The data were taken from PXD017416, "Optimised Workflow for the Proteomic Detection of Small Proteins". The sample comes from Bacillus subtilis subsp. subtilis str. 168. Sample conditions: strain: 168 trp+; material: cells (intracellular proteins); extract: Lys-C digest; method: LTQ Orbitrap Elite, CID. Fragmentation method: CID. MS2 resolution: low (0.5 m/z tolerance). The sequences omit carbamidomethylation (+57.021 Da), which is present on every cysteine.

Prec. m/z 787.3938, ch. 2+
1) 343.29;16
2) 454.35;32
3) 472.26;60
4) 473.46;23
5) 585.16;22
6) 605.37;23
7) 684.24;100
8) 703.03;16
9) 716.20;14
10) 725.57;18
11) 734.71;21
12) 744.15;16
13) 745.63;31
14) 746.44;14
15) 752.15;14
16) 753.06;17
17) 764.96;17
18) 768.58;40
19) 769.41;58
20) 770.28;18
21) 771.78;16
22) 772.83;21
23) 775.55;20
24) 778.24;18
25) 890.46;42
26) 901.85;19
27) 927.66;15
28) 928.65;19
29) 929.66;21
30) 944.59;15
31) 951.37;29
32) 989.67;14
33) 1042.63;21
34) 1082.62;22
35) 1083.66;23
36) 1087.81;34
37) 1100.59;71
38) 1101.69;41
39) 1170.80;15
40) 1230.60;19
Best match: (pyro)-QDMVQVVSVDELTK
Confidence in the match: low, 60%
Fragment annotation: 343.29 is y3-H2O; 472.26 is y4-H2O; 473.46 is y4-H2O 13C; 585.16 is b5; 605.37 is y5; 684.24 is b6; 778.24 is precursor-H2O^2+; 890.46 is y8; 951.37 is b9-H2O; 989.67 is y9